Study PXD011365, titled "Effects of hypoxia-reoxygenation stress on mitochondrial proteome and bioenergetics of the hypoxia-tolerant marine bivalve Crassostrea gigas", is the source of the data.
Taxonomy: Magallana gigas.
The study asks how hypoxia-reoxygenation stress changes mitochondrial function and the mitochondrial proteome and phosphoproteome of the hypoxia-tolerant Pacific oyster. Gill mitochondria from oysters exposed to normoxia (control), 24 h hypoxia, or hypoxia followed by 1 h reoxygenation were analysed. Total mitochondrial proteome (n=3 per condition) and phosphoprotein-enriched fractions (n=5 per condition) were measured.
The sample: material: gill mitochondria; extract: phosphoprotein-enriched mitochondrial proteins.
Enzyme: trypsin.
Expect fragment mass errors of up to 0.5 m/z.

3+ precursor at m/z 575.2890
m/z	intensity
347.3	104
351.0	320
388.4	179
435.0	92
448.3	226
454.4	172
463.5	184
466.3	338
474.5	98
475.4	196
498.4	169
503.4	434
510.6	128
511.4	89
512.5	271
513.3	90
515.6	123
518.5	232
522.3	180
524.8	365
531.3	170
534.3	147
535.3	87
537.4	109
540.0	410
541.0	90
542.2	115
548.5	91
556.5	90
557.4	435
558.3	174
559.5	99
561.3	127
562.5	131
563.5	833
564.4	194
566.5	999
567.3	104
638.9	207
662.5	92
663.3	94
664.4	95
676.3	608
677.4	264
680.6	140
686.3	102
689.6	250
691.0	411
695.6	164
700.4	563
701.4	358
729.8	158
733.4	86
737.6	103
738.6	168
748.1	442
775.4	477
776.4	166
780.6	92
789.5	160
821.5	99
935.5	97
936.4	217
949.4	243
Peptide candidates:
- KSDTVDSSEVDLTVTK: 99%
Mods: none; Chemical formula: C71H122N18O31; Theoretical neutral mass: 1722.8523 Da; Share of listed intensity explained: 31%; Bonds covered: 8 of 15; Precursor neutral mass: 1722.845 Da
Matched peaks: 676.3 is y6, 775.4 is y7, 540.0 is y10^2, 524.8 is b10^2, 466.3 is b9-H2O^2, 677.4 is y6 M+1, 689.6 is b13^2, 949.4 is b9, 448.3 is y4, 638.9 is b12^2, 475.4 is b9^2, 531.3 is b5, 776.4 is y7 M+1, 789.5 is b15^2 or y15-H2O^2, 561.3 is y5, 347.3 is y3, 733.4 is b7